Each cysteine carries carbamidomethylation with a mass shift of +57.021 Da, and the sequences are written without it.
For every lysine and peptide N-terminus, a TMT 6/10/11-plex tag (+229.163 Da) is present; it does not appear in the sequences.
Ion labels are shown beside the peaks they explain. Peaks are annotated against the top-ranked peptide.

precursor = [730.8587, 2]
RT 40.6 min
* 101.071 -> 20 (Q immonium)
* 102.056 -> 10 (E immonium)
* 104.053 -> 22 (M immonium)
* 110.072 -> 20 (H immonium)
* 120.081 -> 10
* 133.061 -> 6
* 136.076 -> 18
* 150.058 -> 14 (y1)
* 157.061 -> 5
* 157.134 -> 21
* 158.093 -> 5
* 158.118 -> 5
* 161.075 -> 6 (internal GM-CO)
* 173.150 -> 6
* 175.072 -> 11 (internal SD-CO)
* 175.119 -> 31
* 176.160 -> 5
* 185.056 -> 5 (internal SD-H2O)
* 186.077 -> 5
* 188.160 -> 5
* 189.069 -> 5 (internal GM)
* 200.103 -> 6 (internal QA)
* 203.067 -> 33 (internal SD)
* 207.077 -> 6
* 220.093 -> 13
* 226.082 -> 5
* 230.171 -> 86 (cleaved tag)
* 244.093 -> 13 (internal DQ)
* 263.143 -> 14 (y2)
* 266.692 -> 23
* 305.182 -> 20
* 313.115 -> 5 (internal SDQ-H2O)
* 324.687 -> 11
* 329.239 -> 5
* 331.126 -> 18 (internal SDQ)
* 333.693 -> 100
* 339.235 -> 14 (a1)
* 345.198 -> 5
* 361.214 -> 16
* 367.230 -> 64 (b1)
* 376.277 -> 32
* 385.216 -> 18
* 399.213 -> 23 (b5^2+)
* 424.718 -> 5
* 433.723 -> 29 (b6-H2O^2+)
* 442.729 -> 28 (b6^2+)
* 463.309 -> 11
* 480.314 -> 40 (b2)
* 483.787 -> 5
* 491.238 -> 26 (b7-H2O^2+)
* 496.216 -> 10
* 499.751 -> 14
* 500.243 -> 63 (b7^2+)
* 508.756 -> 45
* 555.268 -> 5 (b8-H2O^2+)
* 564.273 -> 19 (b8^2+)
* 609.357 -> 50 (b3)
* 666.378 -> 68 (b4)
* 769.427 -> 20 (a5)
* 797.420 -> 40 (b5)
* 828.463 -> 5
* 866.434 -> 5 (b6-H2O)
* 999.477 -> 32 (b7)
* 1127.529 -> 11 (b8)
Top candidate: HLEGMSDQAIM
Posterior probability: 99%
PTMs: only the fixed ones | Elemental formula: C58[13C]4H102N15[15N]O20S2 | Theoretical neutral mass: 1459.7002 Da | Matched intensity: 64% | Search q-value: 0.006 | From protein: Phosphoglycerate mutase 2 (Pgam2, O70250) | Species: Mus musculus | Precursor neutral mass: 1459.703 Da | Specificity: one end was not made by the enzyme | Order not fixed by the main ion series: none

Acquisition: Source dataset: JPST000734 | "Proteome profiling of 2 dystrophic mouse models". The sample comes from Mus musculus. Recorded for this sample: strain: C57BL/6 background; material: tibialis anterior muscle; health: mixed: healthy and Duchenne muscular dystrophy models; time: 80 weeks of age; multiplexed genotypes: wild type, mdx, mdx52 (3 mice each); fraction: IEF fraction 31. For digestion, trypsin was used. Mass spectrometer Q Exactive, fragmentation HCD.